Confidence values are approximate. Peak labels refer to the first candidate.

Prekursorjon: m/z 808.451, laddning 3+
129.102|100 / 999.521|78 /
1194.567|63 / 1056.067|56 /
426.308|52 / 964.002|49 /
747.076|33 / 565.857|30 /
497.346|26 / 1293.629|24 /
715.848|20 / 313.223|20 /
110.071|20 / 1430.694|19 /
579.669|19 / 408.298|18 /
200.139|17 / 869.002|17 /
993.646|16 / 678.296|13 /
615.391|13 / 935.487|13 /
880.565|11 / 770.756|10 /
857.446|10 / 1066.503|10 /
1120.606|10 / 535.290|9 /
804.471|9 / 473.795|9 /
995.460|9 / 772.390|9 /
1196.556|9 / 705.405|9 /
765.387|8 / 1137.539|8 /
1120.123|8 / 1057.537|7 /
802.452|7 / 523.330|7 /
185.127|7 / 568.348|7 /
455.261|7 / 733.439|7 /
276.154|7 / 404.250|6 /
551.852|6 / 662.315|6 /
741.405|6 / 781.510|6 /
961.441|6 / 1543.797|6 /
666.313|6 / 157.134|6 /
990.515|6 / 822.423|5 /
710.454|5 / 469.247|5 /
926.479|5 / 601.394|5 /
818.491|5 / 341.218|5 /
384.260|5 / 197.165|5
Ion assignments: 276.154 (y2 +EK); 404.250 (y3 +K); 535.290 (y4 +M); 765.387 (y6 +TE); 995.460 (y8 +TE); 1066.503 (y9 +A); 1137.539 (y10 +A); 1194.567 (y11 +G); 1293.629 (y12 +V); 1430.694 (y13 +H); 715.848 (y13^2+); 1543.797 (y14 +I); 772.390 (y14^2+); 857.446 (y16^2+ +AV); 935.487 (y18^2+ +GV); 964.002 (y19^2+ +G); 999.521 (y20^2+ +A); 1056.067 (y21^2+ +L); 1120.123 (y22^2+ +K); 747.076 (y22^3+); 770.756 (y23^3+ +A); 185.127 (b2 +LA); 313.223 (b3 +K); 426.308 (b4 +L); 497.346 (b5 +A); 710.454 (b8 +GGV); 880.565 (b10 +AV); 993.646 (b11 +I); 565.857 (b12^2+ +H); 615.391 (b13^2+ +V); 129.102 (y1-H2O); 926.479 (y18-H2O^2+); 990.515 (y20-H2O^2+); 408.298 (b4-H2O); 157.134 (a2); 802.452 (parent-H2O^3+); 200.139 (internal AK); 384.260 (internal AKLA); 110.071 (imm. H)
Best hit: LAKLAGGVAVIHVGAATETEMKEK (confidence 0.99)
PTMs: none
Elemental formula: C106H183N29O33S
Share of listed intensity explained: 81%
Organism: Akkermansia muciniphila

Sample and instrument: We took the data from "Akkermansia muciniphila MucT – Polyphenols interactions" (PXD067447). The sample derives from Akkermansia muciniphila ATCC BAA-835. Recorded for this sample: strain: MucT (ATCC BAA-835); material: cells; medium: basal medium; treatment: vehicle control; time: 12 h. For digestion, trypsin was used. The measurements used Orbitrap Exploris 480 as the mass spectrometer and HCD for fragmentation.